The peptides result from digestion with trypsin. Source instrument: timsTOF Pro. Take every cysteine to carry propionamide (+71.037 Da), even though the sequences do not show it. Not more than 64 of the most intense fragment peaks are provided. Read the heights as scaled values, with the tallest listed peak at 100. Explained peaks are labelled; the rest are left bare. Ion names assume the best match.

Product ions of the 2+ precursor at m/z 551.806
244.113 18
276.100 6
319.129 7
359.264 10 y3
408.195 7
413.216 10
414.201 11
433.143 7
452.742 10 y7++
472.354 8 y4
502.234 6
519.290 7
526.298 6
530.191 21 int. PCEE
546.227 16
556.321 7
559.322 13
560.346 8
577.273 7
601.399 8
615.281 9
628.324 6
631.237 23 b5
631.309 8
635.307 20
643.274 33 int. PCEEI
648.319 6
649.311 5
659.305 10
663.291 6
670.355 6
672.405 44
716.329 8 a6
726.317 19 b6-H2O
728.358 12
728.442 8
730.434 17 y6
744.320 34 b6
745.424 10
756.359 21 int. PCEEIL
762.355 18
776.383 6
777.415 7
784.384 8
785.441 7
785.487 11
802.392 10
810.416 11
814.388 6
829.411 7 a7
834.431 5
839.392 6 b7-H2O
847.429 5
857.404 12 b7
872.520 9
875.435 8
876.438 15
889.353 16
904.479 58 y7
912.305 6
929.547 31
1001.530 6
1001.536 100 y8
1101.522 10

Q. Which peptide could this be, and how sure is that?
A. TPCEEILVK
Estimated confidence: good, 90%